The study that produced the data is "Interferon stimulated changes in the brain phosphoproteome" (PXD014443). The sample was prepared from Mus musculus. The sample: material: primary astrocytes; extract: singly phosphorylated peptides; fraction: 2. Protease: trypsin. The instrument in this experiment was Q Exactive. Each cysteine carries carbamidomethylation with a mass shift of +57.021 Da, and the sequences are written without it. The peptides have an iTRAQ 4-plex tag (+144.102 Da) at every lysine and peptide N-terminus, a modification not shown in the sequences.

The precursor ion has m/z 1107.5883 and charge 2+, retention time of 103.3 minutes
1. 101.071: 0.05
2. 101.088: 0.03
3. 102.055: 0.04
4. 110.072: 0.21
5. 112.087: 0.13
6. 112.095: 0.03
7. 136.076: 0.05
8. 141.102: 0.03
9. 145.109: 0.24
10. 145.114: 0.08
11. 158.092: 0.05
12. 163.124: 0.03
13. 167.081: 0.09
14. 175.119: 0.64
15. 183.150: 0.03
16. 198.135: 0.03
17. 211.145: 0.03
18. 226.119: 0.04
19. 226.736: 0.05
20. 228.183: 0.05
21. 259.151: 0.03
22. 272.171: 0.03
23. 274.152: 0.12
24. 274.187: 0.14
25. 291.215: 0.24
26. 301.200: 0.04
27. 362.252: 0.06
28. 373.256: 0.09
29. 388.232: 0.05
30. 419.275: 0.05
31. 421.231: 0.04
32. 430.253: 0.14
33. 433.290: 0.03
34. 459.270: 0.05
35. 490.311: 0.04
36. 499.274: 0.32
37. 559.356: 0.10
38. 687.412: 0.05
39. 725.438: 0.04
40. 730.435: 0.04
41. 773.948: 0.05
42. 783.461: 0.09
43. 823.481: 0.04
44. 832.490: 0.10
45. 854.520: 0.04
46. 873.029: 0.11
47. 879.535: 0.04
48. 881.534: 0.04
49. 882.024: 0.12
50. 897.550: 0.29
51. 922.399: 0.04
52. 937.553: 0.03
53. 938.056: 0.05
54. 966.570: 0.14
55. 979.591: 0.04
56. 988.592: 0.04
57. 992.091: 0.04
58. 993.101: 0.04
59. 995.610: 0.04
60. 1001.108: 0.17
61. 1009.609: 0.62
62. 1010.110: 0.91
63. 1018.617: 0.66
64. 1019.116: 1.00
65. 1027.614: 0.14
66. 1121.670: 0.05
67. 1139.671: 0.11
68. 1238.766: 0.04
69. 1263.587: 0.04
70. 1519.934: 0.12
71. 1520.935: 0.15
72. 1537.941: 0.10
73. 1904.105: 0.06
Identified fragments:
y1 +R 175.119
y2 +V 274.187
y3 +V 373.256
y5 +SV 559.356
y6 +Q 687.412
y8 +PL 897.550
b1 +E 274.152
b2 +R 430.253
y1-17 158.092
y8-18 879.535
y9-98 966.570
y10-98 1238.766
y13-98 1519.934
b3-98 499.274
immonium Q 101.071
immonium E 102.055
immonium R-17 112.087
whole tag 145.109
y13-98 isotope 1520.935
Candidate sequences: {"ERS[Phospho]PALKS[Phospho]PLQSVVVR": "99%"}
Mods: phosphorylation on S3 and phosphorylation on S8; Formula: C85[13C]6H162N26[15N]2O31P2; Intensity explained: 32%; Bond coverage: 8 of 15; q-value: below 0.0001; Protein match: Thyroid hormone receptor-associated protein 3 (Thrap3, Q569Z6); Precursor neutral mass: 2213.162 Da; Residues the ladder does not order: S3-S8, P9-L10, S12-V13